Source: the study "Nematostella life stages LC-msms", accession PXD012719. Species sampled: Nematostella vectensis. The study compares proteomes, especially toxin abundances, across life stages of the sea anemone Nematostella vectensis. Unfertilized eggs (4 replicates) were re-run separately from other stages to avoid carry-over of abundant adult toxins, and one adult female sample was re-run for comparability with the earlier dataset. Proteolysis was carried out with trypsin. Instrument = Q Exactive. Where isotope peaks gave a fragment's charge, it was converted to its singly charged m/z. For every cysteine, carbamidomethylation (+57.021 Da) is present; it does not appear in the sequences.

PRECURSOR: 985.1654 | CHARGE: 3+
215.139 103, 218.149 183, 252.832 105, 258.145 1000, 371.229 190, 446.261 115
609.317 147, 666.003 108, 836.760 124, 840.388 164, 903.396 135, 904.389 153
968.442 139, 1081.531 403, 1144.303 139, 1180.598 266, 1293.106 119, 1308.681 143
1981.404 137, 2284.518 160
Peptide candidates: {"SAVLPGNTVDMAFLTQQVIQCAYDIAK": "fairly confident, 90%"}
Theoretical neutral mass: 2952.4725 Da
Precursor error: +0.6 ppm
Share of listed intensity explained: 71%
Bond coverage: 10 of 26
From protein: Arf-GAP domain-containing protein (NEMVEDRAFT_v1g241184, A7RWJ1)
Order taken from the database: S1-V3, P5-Q16, C21-A22, D24-I25, A26-K27
Labelled peaks: 258.145 -> b3; 1081.531 -> y9; 1180.598 -> y10; 371.229 -> b4; 218.149 -> y2; 840.388 -> y7; 609.317 -> y5; 1308.681 -> y11; 968.442 -> y8; 446.261 -> y4; 215.139 -> LT internal